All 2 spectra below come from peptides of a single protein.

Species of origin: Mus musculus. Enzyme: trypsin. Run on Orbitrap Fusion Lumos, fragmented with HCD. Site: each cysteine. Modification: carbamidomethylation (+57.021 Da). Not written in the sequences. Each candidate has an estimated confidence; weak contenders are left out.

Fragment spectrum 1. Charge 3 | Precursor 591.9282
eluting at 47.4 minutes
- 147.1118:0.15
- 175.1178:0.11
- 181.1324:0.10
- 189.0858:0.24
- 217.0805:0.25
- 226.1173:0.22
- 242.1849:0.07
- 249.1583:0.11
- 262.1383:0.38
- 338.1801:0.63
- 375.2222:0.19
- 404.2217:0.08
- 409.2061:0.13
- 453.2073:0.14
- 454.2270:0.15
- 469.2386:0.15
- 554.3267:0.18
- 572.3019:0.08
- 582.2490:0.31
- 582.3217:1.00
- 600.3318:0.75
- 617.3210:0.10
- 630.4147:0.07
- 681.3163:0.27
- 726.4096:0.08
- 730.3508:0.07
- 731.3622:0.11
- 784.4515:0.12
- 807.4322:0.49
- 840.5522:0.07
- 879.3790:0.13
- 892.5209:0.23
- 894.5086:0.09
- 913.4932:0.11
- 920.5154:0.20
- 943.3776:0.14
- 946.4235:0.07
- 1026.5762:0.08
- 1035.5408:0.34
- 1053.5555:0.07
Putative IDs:
  SELKNMQDM[Oxidation]VEDYR - confident
Assigned peaks:
* 175.1178 = y1
* 338.1801 = y2
* 453.2073 = y3
* 582.2490 = y4
* 681.3163 = y5
* 943.3776 = y7
* 217.0805 = b2
* 572.3019 = b5
* 946.4235 = b8
* 879.3790 = y7-CH4SO
* 189.0858 = a2

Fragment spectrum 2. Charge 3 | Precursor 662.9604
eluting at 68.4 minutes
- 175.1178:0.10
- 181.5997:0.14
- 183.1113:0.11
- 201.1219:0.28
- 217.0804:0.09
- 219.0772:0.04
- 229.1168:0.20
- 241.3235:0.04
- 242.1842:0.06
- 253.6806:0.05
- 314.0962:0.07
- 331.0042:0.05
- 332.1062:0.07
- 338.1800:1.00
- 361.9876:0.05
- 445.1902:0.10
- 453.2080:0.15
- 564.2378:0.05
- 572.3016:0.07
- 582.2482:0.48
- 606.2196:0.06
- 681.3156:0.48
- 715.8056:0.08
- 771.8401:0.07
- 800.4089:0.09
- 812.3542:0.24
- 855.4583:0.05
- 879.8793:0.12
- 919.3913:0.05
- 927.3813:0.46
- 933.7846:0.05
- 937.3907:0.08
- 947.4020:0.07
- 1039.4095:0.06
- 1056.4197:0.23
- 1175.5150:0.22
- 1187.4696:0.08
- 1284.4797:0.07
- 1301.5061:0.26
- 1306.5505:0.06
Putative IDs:
  LDSELKNMQ[Deamidated]DMVEDYR - confident
Assigned peaks:
* 175.1178 = y1
* 338.1800 = y2
* 453.2080 = y3
* 582.2482 = y4
* 681.3156 = y5
* 812.3542 = y6
* 927.3813 = y7
* 1056.4197 = y8
* 1187.4696 = y9
* 1301.5061 = y10
* 771.8401 = y12^2
* 879.8793 = y14^2
* 937.3907 = y15^2
* 229.1168 = b2
* 445.1902 = b4
* 800.4089 = b7
* 1175.5150 = b10
* 1306.5505 = b11
* 564.2378 = y4-H2O
* 1284.4797 = y10-NH3
* 201.1219 = a2
* 217.0804 = int SE
* 242.1842 = int LK
* 314.0962 = int DSE-H2O
* 332.1062 = int DSE

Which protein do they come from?
Keratin, type II cytoskeletal 1 (KRT1, P04264, Homo sapiens).

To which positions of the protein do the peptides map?
LDSELKNMQDMVEDYR (252-267), SELKNMQDMVEDYR (254-267).

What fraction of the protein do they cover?
16 of the 644 residues, or 2%.